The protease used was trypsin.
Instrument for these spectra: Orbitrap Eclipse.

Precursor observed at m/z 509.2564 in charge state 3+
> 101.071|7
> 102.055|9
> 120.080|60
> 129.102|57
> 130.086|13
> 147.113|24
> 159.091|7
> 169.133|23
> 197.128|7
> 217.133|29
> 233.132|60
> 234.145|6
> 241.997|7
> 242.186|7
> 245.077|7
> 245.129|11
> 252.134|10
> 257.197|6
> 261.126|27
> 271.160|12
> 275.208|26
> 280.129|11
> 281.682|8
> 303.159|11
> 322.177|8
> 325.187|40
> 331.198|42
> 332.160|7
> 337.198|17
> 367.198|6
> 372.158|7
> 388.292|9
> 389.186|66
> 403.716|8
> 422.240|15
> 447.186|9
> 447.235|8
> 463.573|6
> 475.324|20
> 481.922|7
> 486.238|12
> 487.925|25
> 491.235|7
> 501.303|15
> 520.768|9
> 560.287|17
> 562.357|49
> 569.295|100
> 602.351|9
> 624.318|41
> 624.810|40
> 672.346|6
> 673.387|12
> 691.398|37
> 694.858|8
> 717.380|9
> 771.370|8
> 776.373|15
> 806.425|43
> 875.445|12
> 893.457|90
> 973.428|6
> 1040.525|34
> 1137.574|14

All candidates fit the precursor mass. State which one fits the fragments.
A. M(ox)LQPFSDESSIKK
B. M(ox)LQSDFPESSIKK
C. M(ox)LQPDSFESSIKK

Answer: A

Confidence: 0.99
What each peak is: [(101.071, "Imm-Q"), (102.055, "Imm-E"), (120.080, "Imm-F"), (129.102, "y1-18"), (130.086, "y1-17"), (147.113, "y1"), (197.128, "b2-64"), (217.133, "internal PF-28"), (233.132, "a2"), (242.186, "internal IK"), (245.077, "internal DE"), (245.129, "internal PF"), (257.197, "y2-18"), (261.126, "b2"), (275.208, "y2"), (281.682, "y5^2"), (325.187, "b3-64"), (332.160, "internal PFS"), (337.198, "y6-18^2"), (372.158, "b3-17"), (388.292, "y3"), (389.186, "b3"), (403.716, "y7^2"), (422.240, "b4-64"), (447.186, "internal PFSD"), (447.235, "y8^2"), (475.324, "y4"), (486.238, "b4"), (487.925, "p-64^3"), (520.768, "y9^2"), (560.287, "y10-18^2"), (562.357, "y5"), (569.295, "y10^2"), (624.318, "y11-18^2"), (624.810, "y11-17^2"), (673.387, "y6-18"), (691.398, "y6"), (771.370, "b7-64"), (806.425, "y7"), (875.445, "y8-18"), (893.457, "y8"), (1040.525, "y9"), (1137.574, "y10")]
Likely interfering peptide: WIHANGEDTGLPSK, charge 3, m/z 508.92; its peaks: y2 234.145, y3 331.198, y5 501.303, y6 602.351, y7 717.380